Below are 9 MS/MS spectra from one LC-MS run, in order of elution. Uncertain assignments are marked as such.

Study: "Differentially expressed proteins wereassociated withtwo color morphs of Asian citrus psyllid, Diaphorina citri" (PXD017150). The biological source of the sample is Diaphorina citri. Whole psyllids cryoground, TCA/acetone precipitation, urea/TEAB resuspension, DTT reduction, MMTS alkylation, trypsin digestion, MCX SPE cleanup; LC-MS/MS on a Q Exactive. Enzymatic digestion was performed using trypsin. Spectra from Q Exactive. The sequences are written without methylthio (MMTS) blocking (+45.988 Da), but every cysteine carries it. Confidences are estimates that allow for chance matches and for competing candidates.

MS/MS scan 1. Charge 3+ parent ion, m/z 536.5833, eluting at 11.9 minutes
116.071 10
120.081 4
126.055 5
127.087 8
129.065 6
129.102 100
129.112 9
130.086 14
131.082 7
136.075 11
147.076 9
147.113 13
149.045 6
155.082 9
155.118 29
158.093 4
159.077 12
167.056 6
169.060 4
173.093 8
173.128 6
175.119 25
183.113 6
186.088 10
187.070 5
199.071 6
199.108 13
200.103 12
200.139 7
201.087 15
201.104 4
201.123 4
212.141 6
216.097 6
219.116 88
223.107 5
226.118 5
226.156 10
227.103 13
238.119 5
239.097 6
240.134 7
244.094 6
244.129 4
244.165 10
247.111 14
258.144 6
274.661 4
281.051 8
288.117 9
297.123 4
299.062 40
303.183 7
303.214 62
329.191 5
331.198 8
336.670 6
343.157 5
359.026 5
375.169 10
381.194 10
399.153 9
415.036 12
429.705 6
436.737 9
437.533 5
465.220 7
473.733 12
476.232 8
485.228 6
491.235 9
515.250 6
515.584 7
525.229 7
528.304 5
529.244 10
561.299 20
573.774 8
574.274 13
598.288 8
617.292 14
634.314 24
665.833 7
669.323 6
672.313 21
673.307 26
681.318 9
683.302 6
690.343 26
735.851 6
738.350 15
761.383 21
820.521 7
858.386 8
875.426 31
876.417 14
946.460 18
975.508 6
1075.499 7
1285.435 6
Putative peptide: no reliable match

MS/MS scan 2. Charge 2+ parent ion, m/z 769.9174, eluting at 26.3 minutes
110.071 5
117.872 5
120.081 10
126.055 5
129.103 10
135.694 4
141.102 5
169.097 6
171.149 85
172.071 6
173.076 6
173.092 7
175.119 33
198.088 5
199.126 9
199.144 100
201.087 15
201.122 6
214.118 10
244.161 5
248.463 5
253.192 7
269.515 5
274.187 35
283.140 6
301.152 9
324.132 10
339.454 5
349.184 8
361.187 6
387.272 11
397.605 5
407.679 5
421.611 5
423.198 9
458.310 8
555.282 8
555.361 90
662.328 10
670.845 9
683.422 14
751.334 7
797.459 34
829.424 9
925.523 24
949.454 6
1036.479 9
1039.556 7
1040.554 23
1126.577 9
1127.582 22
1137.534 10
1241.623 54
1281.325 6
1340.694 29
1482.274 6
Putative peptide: no confident match

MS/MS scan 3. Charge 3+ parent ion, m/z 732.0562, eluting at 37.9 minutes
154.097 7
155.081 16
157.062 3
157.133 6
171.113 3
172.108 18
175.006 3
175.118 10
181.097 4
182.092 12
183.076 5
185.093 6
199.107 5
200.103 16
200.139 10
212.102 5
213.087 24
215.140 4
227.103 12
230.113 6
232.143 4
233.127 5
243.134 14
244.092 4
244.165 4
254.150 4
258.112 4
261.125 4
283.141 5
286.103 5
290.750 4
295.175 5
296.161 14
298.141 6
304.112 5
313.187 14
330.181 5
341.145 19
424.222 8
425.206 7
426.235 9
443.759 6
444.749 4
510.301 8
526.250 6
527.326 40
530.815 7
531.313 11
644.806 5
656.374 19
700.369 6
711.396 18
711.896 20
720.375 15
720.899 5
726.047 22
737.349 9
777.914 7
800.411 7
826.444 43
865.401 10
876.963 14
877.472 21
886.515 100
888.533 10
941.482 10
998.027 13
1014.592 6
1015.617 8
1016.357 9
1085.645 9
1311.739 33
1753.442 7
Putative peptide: no reliable match

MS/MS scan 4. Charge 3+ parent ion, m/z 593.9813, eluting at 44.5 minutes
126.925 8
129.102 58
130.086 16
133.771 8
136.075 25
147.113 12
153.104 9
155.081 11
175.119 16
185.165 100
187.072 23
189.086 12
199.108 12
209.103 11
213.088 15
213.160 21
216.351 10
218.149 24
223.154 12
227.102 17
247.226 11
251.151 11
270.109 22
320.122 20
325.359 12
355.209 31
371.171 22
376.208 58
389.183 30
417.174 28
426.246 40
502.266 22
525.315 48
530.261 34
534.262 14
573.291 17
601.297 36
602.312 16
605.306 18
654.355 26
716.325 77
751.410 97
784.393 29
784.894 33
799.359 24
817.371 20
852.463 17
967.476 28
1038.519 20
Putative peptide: none found

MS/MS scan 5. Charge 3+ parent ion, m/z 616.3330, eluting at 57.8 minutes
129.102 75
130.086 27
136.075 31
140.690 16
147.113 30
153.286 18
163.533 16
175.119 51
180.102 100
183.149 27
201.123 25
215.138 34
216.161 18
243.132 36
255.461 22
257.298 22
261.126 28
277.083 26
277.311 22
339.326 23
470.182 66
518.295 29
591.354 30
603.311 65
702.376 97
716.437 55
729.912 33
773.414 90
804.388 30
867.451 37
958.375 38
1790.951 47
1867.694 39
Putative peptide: unknown

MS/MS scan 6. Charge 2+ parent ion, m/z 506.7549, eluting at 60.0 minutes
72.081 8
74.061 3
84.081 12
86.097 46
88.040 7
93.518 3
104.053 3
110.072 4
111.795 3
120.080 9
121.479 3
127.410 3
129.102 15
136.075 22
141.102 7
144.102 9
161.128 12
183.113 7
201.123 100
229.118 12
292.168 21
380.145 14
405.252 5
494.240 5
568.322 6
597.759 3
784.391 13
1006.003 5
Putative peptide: no confident match

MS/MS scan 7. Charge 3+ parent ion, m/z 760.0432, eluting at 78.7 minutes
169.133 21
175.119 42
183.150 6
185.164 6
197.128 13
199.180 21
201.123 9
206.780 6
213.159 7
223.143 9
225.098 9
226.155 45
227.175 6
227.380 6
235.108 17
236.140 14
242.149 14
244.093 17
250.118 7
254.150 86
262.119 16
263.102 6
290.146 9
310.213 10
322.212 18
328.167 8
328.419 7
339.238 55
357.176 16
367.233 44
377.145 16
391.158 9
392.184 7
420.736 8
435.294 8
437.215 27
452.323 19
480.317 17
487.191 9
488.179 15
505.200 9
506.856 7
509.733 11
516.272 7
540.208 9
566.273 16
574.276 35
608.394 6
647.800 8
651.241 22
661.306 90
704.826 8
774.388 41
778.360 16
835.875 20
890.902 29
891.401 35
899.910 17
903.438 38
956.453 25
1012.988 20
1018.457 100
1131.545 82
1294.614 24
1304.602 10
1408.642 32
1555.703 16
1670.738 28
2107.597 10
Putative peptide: none found

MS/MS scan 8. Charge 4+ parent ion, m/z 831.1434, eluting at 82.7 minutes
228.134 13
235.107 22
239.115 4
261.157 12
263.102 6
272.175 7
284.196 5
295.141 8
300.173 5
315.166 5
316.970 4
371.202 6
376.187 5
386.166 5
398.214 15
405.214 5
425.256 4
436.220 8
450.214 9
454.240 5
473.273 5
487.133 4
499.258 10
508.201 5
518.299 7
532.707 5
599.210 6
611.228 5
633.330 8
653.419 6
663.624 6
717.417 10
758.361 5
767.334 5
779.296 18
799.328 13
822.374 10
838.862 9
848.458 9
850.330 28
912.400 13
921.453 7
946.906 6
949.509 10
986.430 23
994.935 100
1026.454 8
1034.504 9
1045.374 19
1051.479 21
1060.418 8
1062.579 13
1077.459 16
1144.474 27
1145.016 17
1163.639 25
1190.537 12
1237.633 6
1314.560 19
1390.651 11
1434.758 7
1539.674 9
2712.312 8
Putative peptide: no confident match

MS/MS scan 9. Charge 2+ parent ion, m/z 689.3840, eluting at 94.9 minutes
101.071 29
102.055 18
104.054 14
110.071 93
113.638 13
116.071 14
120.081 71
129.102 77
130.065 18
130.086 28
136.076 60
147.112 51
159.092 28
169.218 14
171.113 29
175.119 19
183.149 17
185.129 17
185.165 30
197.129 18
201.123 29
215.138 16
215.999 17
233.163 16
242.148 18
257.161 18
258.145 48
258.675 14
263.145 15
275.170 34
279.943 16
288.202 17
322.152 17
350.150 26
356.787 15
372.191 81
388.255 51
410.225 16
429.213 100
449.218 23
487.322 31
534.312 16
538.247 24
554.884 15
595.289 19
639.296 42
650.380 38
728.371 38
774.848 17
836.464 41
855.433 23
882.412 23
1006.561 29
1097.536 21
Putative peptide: no confident match